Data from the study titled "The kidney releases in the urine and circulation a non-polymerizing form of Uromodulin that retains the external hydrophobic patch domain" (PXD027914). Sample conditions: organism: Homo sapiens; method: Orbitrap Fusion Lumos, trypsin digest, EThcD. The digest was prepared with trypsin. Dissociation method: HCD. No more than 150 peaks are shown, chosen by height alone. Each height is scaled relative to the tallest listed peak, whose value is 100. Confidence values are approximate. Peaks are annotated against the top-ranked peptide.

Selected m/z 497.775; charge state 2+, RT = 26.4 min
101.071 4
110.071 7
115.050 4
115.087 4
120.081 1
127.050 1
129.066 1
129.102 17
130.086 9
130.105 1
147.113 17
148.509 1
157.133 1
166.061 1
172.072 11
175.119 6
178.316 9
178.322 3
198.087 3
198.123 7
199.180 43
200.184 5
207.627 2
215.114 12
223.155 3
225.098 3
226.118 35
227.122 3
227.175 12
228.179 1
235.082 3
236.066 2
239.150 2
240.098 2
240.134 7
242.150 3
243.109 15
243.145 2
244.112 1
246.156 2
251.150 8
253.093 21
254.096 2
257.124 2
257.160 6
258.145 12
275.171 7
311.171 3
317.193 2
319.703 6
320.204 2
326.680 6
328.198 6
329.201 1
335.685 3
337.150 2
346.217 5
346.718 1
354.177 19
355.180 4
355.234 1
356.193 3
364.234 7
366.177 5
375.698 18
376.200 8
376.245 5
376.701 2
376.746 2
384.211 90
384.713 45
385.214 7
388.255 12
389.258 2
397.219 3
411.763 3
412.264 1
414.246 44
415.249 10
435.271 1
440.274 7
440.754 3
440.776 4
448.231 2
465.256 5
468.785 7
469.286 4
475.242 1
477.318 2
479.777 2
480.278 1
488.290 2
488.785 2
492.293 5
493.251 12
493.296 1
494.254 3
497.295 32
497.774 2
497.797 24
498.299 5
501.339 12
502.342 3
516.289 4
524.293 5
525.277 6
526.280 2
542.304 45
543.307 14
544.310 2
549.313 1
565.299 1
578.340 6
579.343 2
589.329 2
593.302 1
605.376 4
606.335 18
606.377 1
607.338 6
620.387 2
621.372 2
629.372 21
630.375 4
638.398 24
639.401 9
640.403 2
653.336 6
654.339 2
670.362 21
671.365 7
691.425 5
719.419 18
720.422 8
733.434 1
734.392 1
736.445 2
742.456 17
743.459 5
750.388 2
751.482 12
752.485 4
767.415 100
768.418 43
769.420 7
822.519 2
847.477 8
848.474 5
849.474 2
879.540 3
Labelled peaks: 175.119 -> y1+ +R; 516.289 -> y4+ +NNL; 629.372 -> y5+ +L; 742.456 -> y6+ +I; 253.093 -> b2+ +DH; 366.177 -> b3+ +I; 240.134 -> b4++ +L; 593.302 -> b5+ +N; 354.177 -> b6++ +N; 235.082 -> b2-H2O+; 225.098 -> a2+; 497.774 -> parent++; 110.071 -> immonium H; 254.096 -> b2+ isotope; 630.375 -> y5+ isotope; 743.459 -> y6+ isotope
Shortlist:
  DHILNNLR (90%)
Modifications: none | Molecular formula: C42H71N15O13 | Matched intensity: 10% | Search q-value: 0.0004 | Neutral mass: 993.535 Da